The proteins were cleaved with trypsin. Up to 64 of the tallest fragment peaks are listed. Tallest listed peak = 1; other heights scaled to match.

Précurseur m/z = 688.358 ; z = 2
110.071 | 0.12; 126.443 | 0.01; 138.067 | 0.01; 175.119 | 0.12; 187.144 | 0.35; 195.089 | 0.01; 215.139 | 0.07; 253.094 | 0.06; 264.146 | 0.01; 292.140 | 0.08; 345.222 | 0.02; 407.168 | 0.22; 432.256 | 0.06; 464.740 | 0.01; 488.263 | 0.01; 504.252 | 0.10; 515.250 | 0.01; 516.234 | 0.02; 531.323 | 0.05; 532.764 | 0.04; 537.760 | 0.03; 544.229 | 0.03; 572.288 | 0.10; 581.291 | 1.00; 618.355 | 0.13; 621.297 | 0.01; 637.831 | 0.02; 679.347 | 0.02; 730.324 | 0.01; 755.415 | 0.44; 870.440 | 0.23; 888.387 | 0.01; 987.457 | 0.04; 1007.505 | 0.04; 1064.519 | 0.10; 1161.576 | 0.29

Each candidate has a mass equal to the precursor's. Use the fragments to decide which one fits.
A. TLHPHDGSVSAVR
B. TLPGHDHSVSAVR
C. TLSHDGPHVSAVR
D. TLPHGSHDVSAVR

It's B: TLPGHDHSVSAVR. Number of matched b and y ions: 9 for A, 16 for B, 8 for C and 11 for D.

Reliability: very strong
Peaks accounted for: 110.071 [imm H], 175.119 [y1], 187.144 [a2], 195.089 [int GH], 215.139 [b2], 253.094 [int HD], 292.140 [int PGH], 345.222 [y3], 407.168 [int PGHD], 432.256 [y4], 488.263 [b5-H2O], 504.252 [y9^2], 531.323 [y5], 532.764 [y10^2], 572.288 [y11-H2O^2], 581.291 [y11^2], 618.355 [y6], 621.297 [b6], 637.831 [y12^2], 679.347 [prec-H2O^2], 755.415 [y7], 870.440 [y8], 1007.505 [y9], 1064.519 [y10], 1161.576 [y11]